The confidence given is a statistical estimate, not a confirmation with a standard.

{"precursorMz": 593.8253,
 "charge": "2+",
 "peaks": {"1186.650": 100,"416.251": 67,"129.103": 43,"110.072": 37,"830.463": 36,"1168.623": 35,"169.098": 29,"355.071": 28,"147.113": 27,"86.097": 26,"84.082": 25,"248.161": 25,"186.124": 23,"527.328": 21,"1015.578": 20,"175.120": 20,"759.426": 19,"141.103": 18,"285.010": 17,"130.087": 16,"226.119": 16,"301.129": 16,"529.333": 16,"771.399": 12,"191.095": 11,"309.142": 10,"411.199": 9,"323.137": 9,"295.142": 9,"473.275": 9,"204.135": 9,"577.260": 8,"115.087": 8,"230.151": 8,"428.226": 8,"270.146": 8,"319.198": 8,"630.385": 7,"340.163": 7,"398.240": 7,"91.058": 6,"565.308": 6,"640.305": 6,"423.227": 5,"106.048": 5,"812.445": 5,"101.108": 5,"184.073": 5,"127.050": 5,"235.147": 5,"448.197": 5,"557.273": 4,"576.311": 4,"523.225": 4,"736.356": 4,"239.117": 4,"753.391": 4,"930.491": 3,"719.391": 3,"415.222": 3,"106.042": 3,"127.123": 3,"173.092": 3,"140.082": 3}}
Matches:
- GNK(+57.02)AETLPATK (90%)
Modified residues: carbamidomethylation on K3
Elemental formula: C50H87N15O18
Monoisotopic mass: 1185.6354 Da
Mass error: +0.6 ppm
Share of listed intensity explained: 56%
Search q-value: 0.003
Protein match: Phosphate-binding protein (pstS1, A0ABY3Z5U7)
Residues: 326-336
Neutral mass: 1185.636 Da
Stretches of unproven order: G1-N2
Fragment annotation:
* 1186.650 = precursor+
* 416.251 = y4+
* 129.103 = y1-H2O+
* 830.463 = y8+
* 147.113 = y1+
* 86.097 = Imm-L/I
* 84.082 = Imm-K-NH3
* 248.161 = y2+
* 1015.578 = y9+
* 759.426 = y7+
* 130.087 = y1-NH3+
* 529.333 = y5+
* 771.399 = b7+
* 411.199 = b4-NH3+
* 230.151 = y2-H2O+
* 428.226 = b4+
* 270.146 = int PAT
* 319.198 = y3+
* 630.385 = y6+
* 340.163 = b3-NH3+
* 398.240 = y4-H2O+
* 640.305 = b6-H2O+
* 812.445 = y8-H2O+
* 101.108 = Imm-K
* 557.273 = b5+
* 753.391 = b7-H2O+
* 415.222 = int AETL

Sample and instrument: The sample under study is from Streptomyces rimosus subsp. rimosus. Conditions of this sample: material: cells. Digestion: trypsin. Spectra were acquired on Q Exactive HF. The software merged each recognised isotope cluster into one peak at charge 1.